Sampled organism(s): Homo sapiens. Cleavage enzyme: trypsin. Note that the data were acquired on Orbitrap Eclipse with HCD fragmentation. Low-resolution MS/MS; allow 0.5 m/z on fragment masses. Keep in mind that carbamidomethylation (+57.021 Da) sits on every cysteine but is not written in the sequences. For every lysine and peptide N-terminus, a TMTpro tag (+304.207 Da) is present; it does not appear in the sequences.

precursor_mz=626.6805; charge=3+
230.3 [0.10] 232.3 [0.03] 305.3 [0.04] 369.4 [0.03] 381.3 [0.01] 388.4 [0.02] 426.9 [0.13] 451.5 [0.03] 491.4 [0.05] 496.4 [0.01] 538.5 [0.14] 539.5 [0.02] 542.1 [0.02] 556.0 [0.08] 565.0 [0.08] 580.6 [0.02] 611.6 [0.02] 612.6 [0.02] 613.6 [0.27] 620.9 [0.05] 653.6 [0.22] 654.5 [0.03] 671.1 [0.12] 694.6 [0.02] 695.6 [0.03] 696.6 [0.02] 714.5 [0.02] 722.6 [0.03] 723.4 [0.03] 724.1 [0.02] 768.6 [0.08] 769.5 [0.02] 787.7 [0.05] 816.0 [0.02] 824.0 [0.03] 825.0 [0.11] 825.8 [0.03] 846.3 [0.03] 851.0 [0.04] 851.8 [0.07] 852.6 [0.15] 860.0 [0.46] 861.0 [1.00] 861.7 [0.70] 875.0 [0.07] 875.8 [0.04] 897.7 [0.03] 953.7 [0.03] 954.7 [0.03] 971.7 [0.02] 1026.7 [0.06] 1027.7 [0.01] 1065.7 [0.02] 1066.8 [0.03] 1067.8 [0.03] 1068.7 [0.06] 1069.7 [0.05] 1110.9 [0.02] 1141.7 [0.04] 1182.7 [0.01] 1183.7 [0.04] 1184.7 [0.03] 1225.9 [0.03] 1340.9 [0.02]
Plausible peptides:
- KDEEN[Deamidated]DSK [very high]
Mods: deamidation on N5
Calculated monoisotopic mass: 1877.0200 Da
Mass error: -0.2 ppm
Bonds covered: 7 of 7
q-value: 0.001
Protein match: Cytoplasmic dynein 1 intermediate chain 2 (DYNC1I2, Q13409)
Protein positions: 195-202
Taxon: Homo sapiens
Neutral mass: 1877.020 Da
Residues the ladder does not order: none
Peak labels: b1 2+ = 369.4, b2 2+ = 426.9, y1 = 451.5, b3 2+ = 491.4, y2 = 538.5, y2 isotope = 539.5, b4 2+ = 556.0, b5 2+ = 613.6, y3 = 653.6, y3 isotope = 654.5, b6 2+ = 671.1, y4 = 768.6, y4 isotope = 769.5, b2 = 852.6, y5 = 897.7, a3 = 953.7, y6 = 1026.7, y6 isotope = 1027.7, b4 = 1110.9, y7 = 1141.7, b5 = 1225.9, b6 = 1340.9